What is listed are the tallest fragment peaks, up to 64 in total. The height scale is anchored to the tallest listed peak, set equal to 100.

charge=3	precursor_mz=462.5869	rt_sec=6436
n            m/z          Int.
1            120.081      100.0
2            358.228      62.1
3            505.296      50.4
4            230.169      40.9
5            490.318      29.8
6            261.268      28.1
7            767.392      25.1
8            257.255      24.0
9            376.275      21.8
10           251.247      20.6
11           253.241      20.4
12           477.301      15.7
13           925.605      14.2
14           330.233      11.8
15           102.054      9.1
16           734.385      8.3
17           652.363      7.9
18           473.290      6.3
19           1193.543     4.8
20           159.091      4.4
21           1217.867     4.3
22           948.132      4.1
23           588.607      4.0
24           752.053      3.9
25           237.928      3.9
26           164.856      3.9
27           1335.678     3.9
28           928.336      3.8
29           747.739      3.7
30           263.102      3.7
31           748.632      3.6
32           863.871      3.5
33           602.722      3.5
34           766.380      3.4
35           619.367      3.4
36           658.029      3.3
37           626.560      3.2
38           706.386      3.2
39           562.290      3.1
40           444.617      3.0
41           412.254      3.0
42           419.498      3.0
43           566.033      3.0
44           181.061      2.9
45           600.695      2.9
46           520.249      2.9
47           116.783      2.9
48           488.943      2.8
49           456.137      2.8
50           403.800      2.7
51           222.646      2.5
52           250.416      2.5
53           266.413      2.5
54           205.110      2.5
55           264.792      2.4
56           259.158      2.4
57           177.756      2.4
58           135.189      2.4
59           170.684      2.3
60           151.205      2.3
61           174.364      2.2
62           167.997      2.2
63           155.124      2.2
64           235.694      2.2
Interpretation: (+229.16)-QFFDENK(+229.16) 0.99
Mods: a TMT 6/10/11-plex tag on the N-terminus and a TMT 6/10/11-plex tag on K7
Molecular formula: C58[13C]8H98N12[15N]2O18
Calculated monoisotopic mass: 1384.7393 Da
Precursor error: -0.3 ppm
Share of listed intensity explained: 61%
Backbone bonds with an ion: 6 of 6
Observed mass: 1384.739 Da
Fragment annotation: 120.081 -> imm F; 358.228 -> b1; 505.296 -> b2; 230.169 -> intact tag; 490.318 -> y2; 767.392 -> b4; 376.275 -> y1; 477.301 -> a2; 330.233 -> a1; 102.054 -> imm E; 734.385 -> y4; 652.363 -> b3; 473.290 -> y2-NH3; 263.102 -> int. FD

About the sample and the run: The sample material stems from Mytilus galloprovincialis. Recorded for this sample: run type: fraction series; material: gills; mixed conditions: control, solvent control (acetone) and TDCPP 10 µg/L at 7 and 28 days; extract: high pH reversed-phase peptide fraction; fraction: fraction 4. Protease used: trypsin. MS used: LTQ Orbitrap Elite.